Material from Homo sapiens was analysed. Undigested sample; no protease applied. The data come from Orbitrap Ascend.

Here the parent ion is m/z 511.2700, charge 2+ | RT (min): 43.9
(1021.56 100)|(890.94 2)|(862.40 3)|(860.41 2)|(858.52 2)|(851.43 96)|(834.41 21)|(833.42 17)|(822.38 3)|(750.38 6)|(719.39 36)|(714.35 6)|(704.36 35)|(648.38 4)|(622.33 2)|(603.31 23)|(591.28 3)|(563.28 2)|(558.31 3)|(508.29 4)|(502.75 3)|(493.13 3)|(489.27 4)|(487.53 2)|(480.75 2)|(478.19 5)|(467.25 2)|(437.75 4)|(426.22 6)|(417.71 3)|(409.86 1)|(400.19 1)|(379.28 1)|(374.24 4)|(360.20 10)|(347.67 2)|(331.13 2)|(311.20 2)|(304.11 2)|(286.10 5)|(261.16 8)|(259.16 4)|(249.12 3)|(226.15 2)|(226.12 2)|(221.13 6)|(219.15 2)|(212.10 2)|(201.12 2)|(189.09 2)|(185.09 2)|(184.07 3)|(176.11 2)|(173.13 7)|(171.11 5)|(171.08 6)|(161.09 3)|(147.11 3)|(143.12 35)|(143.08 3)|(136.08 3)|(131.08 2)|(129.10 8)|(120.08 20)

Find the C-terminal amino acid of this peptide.
K, that is, lysine.

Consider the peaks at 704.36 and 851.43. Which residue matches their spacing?
The two peaks differ by 147.07; this matches phenylalanine (F), residue mass 147.07.

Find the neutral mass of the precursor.
1020.525 Da = 2 × (m/z − 1.00728).

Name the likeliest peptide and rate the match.
AVFTNDINK
Chance of being right: 99%

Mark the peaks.
851.43 [y7] | 704.36 [y6] | 143.12 [a2] | 603.31 [y5] | 120.08 [immonium F] | 833.42 [y7-H2O] | 261.16 [y2] | 129.10 [y1-H2O] | 221.13 [int(FT-CO)] | 426.22 [y7 2+] | 478.19 [int(FTND)] | 171.11 [b2] | 374.24 [y3] | 489.27 [y4] | 249.12 [int(FT)] | 147.11 [y1] | 331.13 [int(TND)]
Probably co-isolated: STDPNSVFR, 2+, precursor 511.75. Ions: 189.09 [b2] | 304.11 [b3] | 508.29 [y4] | 622.33 [y5] | 719.39 [y6] | 834.41 [y7]